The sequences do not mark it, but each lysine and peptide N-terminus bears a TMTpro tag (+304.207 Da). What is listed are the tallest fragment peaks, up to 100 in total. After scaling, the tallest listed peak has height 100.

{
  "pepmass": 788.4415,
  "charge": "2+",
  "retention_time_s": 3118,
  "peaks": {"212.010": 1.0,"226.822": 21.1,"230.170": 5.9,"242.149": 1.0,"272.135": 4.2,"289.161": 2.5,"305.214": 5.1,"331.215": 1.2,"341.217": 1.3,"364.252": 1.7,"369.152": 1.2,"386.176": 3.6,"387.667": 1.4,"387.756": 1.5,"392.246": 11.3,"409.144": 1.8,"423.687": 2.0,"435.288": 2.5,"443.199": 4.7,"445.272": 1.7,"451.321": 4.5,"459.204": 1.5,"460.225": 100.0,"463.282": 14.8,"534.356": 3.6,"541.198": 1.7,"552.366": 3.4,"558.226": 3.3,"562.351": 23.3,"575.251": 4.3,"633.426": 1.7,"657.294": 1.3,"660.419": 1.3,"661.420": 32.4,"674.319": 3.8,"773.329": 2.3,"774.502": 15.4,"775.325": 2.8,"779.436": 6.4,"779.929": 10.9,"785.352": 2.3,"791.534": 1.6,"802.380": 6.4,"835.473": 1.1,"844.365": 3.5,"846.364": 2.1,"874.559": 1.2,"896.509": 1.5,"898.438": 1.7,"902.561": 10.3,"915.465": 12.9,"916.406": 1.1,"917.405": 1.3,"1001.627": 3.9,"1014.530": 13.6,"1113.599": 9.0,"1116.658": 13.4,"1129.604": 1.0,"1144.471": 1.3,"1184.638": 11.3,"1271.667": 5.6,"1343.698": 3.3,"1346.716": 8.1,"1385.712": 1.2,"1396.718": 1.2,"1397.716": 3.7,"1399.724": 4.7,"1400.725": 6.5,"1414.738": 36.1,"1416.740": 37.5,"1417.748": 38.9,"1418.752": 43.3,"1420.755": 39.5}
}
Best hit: SAVVIQVDGNNR
Assignment confidence: 99%
Backbone bonds with an ion: 9 of 11
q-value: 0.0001
Source protein: Branched-chain amino acid ABC transporter, amino acid-binding protein (Bd3385, Q6MHZ9)
Species: Bdellovibrio bacteriovorus
Observed mass: 1574.868 Da
Ions assigned: y2 = 289.161 | y4 = 460.225 | y5 = 575.251 | y6 = 674.319 | y7 = 802.380 | y8 = 915.465 | y9 = 1014.530 | y10 = 1113.599 | y11 = 1184.638 | b1 = 392.246 | b2 = 463.282 | b3 = 562.351 | b4 = 661.420 | b5 = 774.502 | b6 = 902.561 | b7 = 1001.627 | b8 = 1116.658 | y2-NH3 = 272.135 | y3-NH3 = 386.176 | y4-NH3 = 443.199 | y5-NH3 = 558.226 | y6-NH3 = 657.294 | y7-NH3 = 785.352 | y8-NH3 = 898.438 | b2-H2O = 445.272 | a1 = 364.252 | a2 = 435.288 | a3 = 534.356 | a4 = 633.426 | parent-H2O^2 = 779.436 | parent-NH3^2 = 779.929 | int. IQ = 242.149 | int. VIQ = 341.217 | intact tag = 305.214

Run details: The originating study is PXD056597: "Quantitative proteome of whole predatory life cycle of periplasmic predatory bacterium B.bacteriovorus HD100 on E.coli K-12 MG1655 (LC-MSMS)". The sample comes from Bdellovibrio bacteriovorus HD100. Sample details: strain: HD100 and K-12 MG1655; material: cell pellet; genotype: wild type; medium: Ca/HEPES buffer. Enzymatic digestion was performed using trypsin. Spectra were acquired on Orbitrap Fusion Lumos.